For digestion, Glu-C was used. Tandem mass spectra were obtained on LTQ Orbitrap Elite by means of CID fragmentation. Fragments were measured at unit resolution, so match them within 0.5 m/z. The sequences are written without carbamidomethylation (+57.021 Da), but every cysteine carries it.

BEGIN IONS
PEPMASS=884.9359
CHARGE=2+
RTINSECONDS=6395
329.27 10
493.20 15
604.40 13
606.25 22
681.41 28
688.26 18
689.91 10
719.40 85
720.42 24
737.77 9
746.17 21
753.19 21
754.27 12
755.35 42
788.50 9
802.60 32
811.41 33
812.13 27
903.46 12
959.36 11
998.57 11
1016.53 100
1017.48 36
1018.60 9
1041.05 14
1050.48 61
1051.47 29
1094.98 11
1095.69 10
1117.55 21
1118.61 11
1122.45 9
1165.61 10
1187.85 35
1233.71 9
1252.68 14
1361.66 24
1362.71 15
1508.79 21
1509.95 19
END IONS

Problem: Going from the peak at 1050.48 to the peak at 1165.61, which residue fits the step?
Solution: The gap amounts to 115.13; the matching residue is aspartate (D) at residue mass 115.03.

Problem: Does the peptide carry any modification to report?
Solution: No, none.

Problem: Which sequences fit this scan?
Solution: {"TQVKFDPSITDEFLE": "99%"}

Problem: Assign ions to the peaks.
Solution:
b3+: 329.27
b5+: 604.40
b12++: 681.41
b6+: 719.40
b6+ isotope: 720.42
y6+: 753.19
y6+ isotope: 754.27
b13++: 755.35
b14-H2O++: 802.60
b14++: 811.41
b8+: 903.46
b9-H2O+: 998.57
b9+: 1016.53
b9+ isotope: 1017.48
y9+: 1050.48
y9+ isotope: 1051.47
b10+: 1117.55
b10+ isotope: 1118.61
y10+: 1165.61
b12+: 1361.66
b12+ isotope: 1362.71
b13+: 1508.79
b13+ isotope: 1509.95

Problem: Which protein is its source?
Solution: dTTP/UTP pyrophosphatase (SPAC3G6.03c, O14141), residues 167 to 181.

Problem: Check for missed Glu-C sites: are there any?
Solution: After E12; 1 in total.

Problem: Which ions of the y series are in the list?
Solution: y6, y9 and y10.